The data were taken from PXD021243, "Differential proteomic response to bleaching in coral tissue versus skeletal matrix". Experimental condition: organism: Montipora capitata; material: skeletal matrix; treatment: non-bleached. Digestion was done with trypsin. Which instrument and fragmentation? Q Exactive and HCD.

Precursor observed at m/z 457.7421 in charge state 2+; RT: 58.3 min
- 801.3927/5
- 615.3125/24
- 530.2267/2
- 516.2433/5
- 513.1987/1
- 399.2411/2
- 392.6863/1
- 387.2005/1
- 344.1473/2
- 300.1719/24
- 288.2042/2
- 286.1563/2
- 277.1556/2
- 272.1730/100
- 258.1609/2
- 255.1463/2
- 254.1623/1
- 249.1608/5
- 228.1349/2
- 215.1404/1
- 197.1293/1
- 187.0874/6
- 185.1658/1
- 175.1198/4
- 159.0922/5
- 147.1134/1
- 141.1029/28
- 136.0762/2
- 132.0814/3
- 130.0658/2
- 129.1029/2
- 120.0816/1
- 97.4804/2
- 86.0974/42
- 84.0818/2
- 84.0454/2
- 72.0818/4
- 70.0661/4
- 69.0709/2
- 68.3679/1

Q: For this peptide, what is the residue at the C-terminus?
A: R = arginine.

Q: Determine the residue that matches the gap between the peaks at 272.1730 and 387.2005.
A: Difference 115.0275, in line with aspartate (D) (residue mass 115.0269).

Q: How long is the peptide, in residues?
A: Residues: 7.

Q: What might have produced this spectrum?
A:
1. IWDLDPR 98%

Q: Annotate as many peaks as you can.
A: y1 +R at 175.1198; y2 +P at 272.1730; y3 +D at 387.2005; y5 +DL at 615.3125; y6 +W at 801.3927; b2 +IW at 300.1719; y2-H2O at 254.1623; y2-NH3 at 255.1463; y6-NH3++ at 392.6863; internal DLD at 344.1473; internal WDLD at 530.2267; immonium P at 70.0661; immonium L/I at 86.0974; immonium W at 159.0922

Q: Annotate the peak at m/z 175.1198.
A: The peak at m/z 175.1198 belongs to y1, i.e. the last residue (R), charge 1+.